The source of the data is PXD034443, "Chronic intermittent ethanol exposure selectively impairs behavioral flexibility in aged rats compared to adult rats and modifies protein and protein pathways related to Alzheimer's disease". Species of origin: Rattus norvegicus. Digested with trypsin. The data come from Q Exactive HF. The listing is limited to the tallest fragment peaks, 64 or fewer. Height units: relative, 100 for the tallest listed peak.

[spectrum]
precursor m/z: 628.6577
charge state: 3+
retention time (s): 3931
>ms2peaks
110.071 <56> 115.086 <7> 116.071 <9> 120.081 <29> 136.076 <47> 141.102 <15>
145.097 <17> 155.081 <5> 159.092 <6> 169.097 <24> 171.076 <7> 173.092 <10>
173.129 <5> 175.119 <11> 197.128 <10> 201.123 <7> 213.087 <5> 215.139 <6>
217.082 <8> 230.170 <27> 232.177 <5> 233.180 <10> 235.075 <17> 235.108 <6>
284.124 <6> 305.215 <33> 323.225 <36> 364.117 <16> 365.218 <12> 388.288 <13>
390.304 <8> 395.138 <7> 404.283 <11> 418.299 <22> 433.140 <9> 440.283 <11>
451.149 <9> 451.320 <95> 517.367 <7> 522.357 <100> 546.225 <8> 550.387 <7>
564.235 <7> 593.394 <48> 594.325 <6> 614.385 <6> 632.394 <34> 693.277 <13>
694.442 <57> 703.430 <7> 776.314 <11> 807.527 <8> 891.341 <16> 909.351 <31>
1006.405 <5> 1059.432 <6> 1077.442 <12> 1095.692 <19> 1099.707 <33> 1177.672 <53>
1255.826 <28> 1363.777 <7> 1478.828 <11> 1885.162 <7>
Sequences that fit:
1) M(ox)SESLETDPAITAAK(tmtpro), confident, 99%
PTMs: oxidation on M1 and a TMTpro tag on K15 | Elemental formula: C73[13C]7H135N17[15N]2O30S | Calculated monoisotopic mass: 1882.9518 Da | Precursor error: -0.3 ppm | Bond coverage: 12 of 14 | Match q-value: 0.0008 | Precursor neutral mass: 1882.951 Da | Order not fixed by the main ion series: M1-S2, T7-D8
Explained peaks: b2-CH4SO at 171.076; b2 at 235.075; int. DPA at 284.124; whole tag at 305.215; b3 at 364.117; b4-H2O at 433.140; b4 at 451.149; y1 at 451.320; y2 at 522.357; b5-H2O at 546.225; b5 at 564.235; y3 at 593.394; b6 at 693.277; y4 at 694.442; b7-H2O at 776.314; y5 at 807.527; b8-H2O at 891.341; b8 at 909.351; b9 at 1006.405; b10-H2O at 1059.432; b10 at 1077.442